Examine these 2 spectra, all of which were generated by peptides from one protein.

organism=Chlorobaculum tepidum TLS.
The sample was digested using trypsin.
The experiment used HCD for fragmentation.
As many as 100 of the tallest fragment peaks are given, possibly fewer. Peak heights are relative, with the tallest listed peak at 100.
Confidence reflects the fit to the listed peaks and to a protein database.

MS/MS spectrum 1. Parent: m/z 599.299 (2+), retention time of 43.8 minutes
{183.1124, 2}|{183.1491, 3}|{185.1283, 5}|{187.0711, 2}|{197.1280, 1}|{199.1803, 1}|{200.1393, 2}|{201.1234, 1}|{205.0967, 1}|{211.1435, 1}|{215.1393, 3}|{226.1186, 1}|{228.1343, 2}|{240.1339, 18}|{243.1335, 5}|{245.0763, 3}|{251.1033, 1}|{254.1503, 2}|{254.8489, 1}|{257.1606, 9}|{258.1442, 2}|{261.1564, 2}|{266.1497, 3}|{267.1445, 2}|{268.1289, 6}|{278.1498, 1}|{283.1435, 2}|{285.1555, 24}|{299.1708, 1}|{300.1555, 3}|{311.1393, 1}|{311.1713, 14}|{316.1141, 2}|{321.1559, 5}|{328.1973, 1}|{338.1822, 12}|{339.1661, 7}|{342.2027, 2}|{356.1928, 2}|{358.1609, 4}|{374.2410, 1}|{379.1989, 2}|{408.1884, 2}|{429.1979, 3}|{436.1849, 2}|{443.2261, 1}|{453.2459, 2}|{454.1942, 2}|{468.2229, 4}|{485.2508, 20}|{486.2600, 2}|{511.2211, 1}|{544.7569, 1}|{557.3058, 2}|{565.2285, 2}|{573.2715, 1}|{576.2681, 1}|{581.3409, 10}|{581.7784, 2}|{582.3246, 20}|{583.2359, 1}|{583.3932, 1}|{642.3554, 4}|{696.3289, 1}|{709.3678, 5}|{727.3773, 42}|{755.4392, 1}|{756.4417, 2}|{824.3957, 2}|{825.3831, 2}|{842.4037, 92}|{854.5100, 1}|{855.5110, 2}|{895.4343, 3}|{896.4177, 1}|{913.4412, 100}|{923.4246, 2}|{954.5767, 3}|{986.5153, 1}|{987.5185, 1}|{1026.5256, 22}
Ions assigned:
y2 +YR 338.1822
y3 +F 485.2508
y5 +EL 727.3773
y6 +D 842.4037
y7 +A 913.4412
y8 +L 1026.5256
b3 +GNL 285.1555
b4 +A 356.1928
y2-NH3 321.1559
y3-NH3 468.2229
y5-H2O 709.3678
y6-H2O 824.3957
y6-NH3 825.3831
y7-H2O 895.4343
y7-NH3 896.4177
b3-H2O 267.1445
b3-NH3 268.1289
b4-NH3 339.1661
b5-NH3 454.1942
b6-NH3 583.2359
a3 257.1606
a4 328.1973
LA internal 185.1283
AD internal 187.0711
NL-CO internal 200.1393
EL-CO internal 215.1393
NL internal 228.1343
EL internal 243.1335
DE internal 245.0763
FY-CO internal 283.1435
NLA internal 299.1708
LAD internal 300.1555
FY internal 311.1393
ADE internal 316.1141
DEL internal 358.1609
LADE internal 429.1979
Leading candidate: GNLADELFYR
Chance of being right: 0.99

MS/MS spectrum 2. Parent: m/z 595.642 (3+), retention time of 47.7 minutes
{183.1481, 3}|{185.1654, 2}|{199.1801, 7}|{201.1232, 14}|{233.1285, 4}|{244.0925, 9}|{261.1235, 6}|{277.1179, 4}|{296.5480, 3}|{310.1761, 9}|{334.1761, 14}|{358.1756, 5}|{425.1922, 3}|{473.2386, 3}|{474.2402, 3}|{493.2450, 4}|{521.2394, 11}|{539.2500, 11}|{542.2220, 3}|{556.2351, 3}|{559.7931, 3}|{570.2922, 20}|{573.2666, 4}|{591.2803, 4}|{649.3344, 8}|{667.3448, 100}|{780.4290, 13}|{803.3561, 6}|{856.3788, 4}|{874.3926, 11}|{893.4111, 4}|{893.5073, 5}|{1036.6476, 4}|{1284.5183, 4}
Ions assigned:
y2 +YK 310.1761
y3 +Y 473.2386
y4 +P 570.2922
y5 +P 667.3448
y5^2+ 334.1761
y6 +L 780.4290
y7 +I 893.5073
b2 +SL 201.1232
b5 +DQF 591.2803
b5-H2O 573.2666
b7-H2O 803.3561
b8-H2O 874.3926
PY-CO internal 233.1285
DQ internal 244.0925
PY internal 261.1235
FE internal 277.1179
PPY internal 358.1756
PPYY internal 521.2394
Leading candidate: SLDQFETAILPPYYK
Chance of being right: 0.99

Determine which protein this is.
Maltokinase (treS, Q8KAR7).

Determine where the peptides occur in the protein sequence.
SLDQFETAILPPYYK (582-596), GNLADELFYR (654-663).

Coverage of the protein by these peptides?
25 of the 1108 residues, or 2%.